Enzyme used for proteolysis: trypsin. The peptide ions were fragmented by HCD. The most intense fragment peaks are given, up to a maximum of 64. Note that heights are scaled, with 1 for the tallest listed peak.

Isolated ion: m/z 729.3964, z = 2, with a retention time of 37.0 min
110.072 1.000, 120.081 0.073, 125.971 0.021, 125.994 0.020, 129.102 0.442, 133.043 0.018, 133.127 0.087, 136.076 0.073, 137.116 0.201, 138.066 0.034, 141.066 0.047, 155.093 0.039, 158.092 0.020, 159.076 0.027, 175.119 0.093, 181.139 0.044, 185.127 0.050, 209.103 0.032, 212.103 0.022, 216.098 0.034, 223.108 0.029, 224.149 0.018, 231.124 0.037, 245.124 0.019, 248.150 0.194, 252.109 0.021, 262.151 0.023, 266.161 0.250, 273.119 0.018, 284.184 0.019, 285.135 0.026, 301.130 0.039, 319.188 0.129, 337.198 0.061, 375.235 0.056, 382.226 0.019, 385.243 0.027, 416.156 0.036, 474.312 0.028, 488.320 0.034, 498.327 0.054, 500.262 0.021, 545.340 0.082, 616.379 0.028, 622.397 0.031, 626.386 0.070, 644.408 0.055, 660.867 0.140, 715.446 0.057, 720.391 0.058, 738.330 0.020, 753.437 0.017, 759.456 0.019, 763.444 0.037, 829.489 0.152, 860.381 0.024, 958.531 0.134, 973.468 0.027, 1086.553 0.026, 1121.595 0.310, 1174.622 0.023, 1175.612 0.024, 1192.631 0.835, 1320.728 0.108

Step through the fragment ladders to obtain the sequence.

The precursor ion at m/z 729.3964 carries charge 2+, so its neutral mass is 1456.778 Da.

From the C-terminus, the y series, with water plus one proton (19.018) as its origin:
y1 175.119: +156.101 = R
y2 262.151: +87.032 = S
y3 375.235: +113.084 = L/I
y4 488.320: +113.085 = L/I
y5 545.340: +57.020 = G
y6 644.408: +99.068 = V
y7 715.446: +71.038 = A
y8 829.489: +114.043 = N
y9 958.531: +129.042 = E
y10 1121.595: +163.064 = Y
y11 1192.631: +71.036 = A
y12 1320.728: +128.097 = K
MH+ minus the last y ion: 137.06 = H

Starting from a proton (1.007), the b series reads from the N-terminus:
b2 266.161: +265.154 = a mass that would fit H + K
b3 337.198: +71.037 = A
b4 500.262: +163.064 = Y

matched_peptide = HKAYENAVGILSR; calculated_mass = 1456.779 Da. The ladders do not distinguish L from I.

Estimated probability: 99%
Peak assignments:
110.072 imm H
136.076 imm Y
158.092 y1-17
175.119 y1
245.124 y2-17
248.150 b2-18
262.151 y2
266.161 b2
319.188 b3-18
337.198 b3
375.235 y3
488.320 y4
500.262 b4
545.340 y5
644.408 y6
660.867 y12^2
715.446 y7
720.391 p-18^2
829.489 y8
958.531 y9
1121.595 y10
1174.622 y11-18
1175.612 y11-17
1192.631 y11
1320.728 y12